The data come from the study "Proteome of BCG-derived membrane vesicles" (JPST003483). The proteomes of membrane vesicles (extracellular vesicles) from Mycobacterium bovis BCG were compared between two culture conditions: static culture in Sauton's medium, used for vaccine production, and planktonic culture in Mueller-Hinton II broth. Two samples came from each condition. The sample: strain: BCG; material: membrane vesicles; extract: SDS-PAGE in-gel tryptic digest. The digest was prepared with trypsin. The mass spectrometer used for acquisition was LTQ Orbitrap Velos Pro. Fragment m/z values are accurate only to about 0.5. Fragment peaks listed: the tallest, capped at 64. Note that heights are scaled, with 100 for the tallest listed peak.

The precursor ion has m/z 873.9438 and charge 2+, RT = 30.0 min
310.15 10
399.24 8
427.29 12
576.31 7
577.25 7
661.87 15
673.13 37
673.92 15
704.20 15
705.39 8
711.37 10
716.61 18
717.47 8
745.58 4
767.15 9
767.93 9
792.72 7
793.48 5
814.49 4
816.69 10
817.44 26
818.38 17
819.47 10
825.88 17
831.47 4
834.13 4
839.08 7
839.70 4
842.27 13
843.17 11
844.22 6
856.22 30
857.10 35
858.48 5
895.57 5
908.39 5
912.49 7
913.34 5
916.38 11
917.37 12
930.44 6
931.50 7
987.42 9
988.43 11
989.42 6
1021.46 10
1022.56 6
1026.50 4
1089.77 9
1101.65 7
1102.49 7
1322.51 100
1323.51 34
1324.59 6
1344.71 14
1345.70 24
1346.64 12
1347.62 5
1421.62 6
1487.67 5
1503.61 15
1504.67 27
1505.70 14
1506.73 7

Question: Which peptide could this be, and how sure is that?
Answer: LTTSPM(+15.99)LAVLQC(+57.02)GDPK
P(correct): 99%

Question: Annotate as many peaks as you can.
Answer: 399.24 is y4-NH3, 576.31 is y5, 673.13 is y12^2, 704.20 is y6, 705.39 is y6 M+1, 716.61 is y13^2, 767.15 is y14^2, 817.44 is y7 or y15^2, 831.47 is b8, 912.49 is b9-H2O, 913.34 is b9-H2O M+1, 916.38 is y8, 930.44 is b9, 987.42 is y9, 1026.50 is b10-NH3, 1344.71 is y12, 1503.61 is b14

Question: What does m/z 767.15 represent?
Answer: The ion at m/z 767.15 is y14^2, corresponding to the last 14 residues (TSPMLAVLQCGDPK), charge 2+.

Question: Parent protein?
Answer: Probable peptidyl-prolyl cis-trans isomerase B (ppiB, P9WHW1), residues 185 to 200.

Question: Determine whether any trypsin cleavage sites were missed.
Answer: None.